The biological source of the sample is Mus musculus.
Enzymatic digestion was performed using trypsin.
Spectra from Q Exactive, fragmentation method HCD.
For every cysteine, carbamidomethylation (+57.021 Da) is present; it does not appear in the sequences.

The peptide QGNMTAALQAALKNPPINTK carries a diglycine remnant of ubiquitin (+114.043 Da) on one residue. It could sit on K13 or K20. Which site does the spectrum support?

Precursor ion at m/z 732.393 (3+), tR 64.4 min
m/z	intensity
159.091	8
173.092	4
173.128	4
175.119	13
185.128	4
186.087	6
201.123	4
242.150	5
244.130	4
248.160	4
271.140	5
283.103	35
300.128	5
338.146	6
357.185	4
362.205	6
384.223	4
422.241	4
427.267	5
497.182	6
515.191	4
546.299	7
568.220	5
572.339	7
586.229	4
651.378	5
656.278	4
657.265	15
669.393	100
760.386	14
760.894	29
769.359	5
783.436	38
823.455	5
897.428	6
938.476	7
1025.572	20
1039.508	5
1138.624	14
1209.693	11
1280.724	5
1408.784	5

The observation of y2+ at 248.160, y5+ at 572.339 and y6+ at 669.393 is consistent with K13 and inconsistent with K20. The site is K13, and the peptide is written QGNMTAALQAALK[+114.0429]NPPINTK.

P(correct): 0.99
Annotation: 173.092 y3-NH3++; 185.128 AL internal; 186.087 b2+; 242.150 LQ internal; 244.130 TAA internal; 248.160 y2+; 271.140 QAA internal; 283.103 b3-NH3+; 300.128 b3+; 357.185 K[+114.0429]N internal; 362.205 y3+; 384.223 AALQ internal; 422.241 NPPI internal; 427.267 ALK[+114.0429] internal; 515.191 b5-NH3+; 572.339 y5+; 586.229 b6-NH3+; 651.378 y6-H2O+; 656.278 b7-H2O+; 657.265 b7-NH3+; 669.393 y6+; 769.359 b8-H2O+; 783.436 y7+; 897.428 b9-H2O+; 1025.572 y8+; 1209.693 y10+; 1280.724 y11+; 1408.784 y12+